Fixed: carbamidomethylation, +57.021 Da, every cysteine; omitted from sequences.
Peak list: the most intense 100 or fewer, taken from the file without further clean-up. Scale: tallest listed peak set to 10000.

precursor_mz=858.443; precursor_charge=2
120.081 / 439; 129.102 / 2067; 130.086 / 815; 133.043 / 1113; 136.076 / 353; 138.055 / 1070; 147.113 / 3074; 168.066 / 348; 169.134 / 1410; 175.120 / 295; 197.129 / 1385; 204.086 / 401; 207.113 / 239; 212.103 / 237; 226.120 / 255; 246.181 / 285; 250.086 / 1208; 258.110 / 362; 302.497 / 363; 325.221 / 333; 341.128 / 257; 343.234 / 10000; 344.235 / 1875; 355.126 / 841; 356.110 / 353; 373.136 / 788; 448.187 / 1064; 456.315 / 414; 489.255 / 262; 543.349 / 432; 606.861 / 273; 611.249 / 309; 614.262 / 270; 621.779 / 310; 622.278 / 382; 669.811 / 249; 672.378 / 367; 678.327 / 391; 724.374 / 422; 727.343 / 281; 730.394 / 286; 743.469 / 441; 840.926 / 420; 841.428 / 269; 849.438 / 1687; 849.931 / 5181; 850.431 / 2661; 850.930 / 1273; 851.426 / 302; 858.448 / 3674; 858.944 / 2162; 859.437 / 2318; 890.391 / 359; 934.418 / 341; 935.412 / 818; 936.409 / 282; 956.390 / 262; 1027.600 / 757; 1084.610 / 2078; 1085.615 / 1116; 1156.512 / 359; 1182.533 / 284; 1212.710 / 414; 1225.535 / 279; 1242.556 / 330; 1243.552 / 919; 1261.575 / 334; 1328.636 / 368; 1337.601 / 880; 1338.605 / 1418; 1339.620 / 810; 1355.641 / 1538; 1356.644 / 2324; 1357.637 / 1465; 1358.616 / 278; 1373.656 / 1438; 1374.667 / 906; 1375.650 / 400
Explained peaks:
y3: 343.234
parent-NH3(2+): 849.931
parent(2+): 858.448
y1: 147.113
parent-NH3(2+) M+1: 850.431
b12-NH3: 1356.644
parent(2+) M+1: 858.944
y10: 1084.610
y1-H2O: 129.102
y3 M+1: 344.235
parent-H2O(2+): 849.438
b12-H2O: 1355.641
b12-NH3 M+1: 1357.637
b12: 1373.656
PV-CO internal: 169.134
PV internal: 197.129
parent-NH3(2+) M+2: 850.930
y10 M+1: 1085.615
b11-NH3: 1243.552
b12 M+1: 1374.667
b3-H2O: 355.126
y1-NH3: 130.086
b3: 373.136
y9: 1027.600
y7: 743.469
imm F: 120.081
y5: 543.349
y4: 456.315
y11: 1212.710
b12-H2O(2+): 678.327
b11-NH3(2+): 622.278
y12(2+): 672.378
b2: 258.110
b10-NH3: 1156.512
b3-NH3: 356.110
y3-H2O: 325.221
b11-H2O: 1242.556
b11-H2O(2+): 621.779
parent-NH3(2+) M+3: 851.426
y2: 246.181
b13-NH3(2+): 727.343
y11(2+): 606.861
b5-H2O: 614.262
b8-NH3: 956.390
Rank 1: QEDMKGHFSISIPVK (99%)
PTMs: none
Elemental formula: C76H122N20O23S
Calculated monoisotopic mass: 1714.8712 Da
Intensity explained: 76%
Backbone bonds with an ion: 11 of 14
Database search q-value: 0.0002
Measured neutral mass: 1714.871 Da
Order not fixed by the main ion series: Q1-E2, H7-F8, S9-I10

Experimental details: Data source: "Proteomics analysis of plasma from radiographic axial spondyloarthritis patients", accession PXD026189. Species of origin: Homo sapiens. Sample details: material: depleted plasma; treatment: adalimumab; clinical group: axial spondyloarthritis, responder. The sample was digested using trypsin. Analysis was carried out on Q Exactive HF.